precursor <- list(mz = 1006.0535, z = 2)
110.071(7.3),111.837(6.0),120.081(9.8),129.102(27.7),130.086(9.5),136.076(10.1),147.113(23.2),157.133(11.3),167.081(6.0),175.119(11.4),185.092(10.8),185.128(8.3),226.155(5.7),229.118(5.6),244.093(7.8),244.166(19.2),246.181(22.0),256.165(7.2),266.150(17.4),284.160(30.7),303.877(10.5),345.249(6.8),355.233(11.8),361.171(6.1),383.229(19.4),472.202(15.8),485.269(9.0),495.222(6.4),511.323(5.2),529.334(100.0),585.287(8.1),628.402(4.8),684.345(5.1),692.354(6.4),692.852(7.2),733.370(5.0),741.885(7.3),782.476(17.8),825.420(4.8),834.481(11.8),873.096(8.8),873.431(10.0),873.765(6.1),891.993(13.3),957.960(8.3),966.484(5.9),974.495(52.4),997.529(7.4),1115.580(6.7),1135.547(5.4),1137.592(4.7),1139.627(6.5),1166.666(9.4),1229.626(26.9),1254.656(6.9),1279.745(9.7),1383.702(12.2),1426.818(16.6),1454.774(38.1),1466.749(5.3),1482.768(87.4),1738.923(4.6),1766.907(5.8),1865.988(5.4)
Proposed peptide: LDDQIFLNRNPGVPSVVK (99%)
Explained intensity: 69%
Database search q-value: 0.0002
From protein: Regulatory-associated protein of mTOR (RPTOR, Q8N122)
Location: 1013-1030
Protein's organism: Homo sapiens
Measured neutral mass: 2010.092 Da
Ions assigned:
y1	147.113
y2	246.181
y3	345.249
y5	529.334
y6	628.402
y8	782.476
y11	1166.666
y12	1279.745
y13	1426.818
y15²⁺	834.481
y16²⁺	891.993
b2	229.118
b4	472.202
b5	585.287
b9	1115.580
b10	1229.626
b12	1383.702
b12²⁺	692.354
b13	1482.768
b13²⁺	741.885
y1-H2O	129.102
y1-NH3	130.086
y5-H2O	511.323
b13-NH3²⁺	733.370
b15-NH3²⁺	825.420
a13	1454.774
precursor-NH3²⁺	997.529
int(PS-H2O)	167.081
int(PS)	185.092
int(DQ)	244.093
int(VPS-H2O)	266.150
int(VPS)	284.160
int(VPSV)	383.229
immonium F	120.081
b12²⁺ 13C	692.852

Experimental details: The sample was prepared from Homo sapiens. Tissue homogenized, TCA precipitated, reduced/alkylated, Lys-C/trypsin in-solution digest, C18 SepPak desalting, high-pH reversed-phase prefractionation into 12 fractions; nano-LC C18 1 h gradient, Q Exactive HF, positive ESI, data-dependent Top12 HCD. Conditions of this sample: material: right atrium biopsy; clinical group: mitral valve regurgitation; fraction: 1. Protease: trypsin. Which fragmentation method? HCD.